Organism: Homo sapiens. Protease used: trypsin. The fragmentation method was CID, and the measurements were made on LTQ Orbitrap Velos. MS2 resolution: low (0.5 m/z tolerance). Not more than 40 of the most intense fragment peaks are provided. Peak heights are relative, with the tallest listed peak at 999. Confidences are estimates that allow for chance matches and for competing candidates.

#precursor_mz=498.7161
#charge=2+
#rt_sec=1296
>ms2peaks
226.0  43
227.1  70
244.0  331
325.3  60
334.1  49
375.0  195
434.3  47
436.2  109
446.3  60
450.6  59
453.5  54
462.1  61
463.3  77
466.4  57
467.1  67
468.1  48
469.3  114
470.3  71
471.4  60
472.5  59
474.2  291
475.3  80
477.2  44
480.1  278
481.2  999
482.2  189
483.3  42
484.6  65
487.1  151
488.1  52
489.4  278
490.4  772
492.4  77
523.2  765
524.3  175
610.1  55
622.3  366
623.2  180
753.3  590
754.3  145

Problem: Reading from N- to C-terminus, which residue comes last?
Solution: R, arginine.

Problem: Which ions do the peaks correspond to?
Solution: 436.2: y3 +NM(ox)R | 523.2: y4 +S | 622.3: y5 +V | 753.3: y6 +M | 244.0: b2 +DQ | 375.0: b3 +M | 474.2: b4 +V | 226.0: b2-H2O | 227.1: b2-NH3 | 475.3: b4 13C | 524.3: y4 13C | 623.2: y5 13C | 754.3: y6 13C

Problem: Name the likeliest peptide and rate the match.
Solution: DQMVSNM(ox)R (confidence 99%)

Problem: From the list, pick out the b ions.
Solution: b2, b3 and b4.

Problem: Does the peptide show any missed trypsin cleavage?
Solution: Count: 0.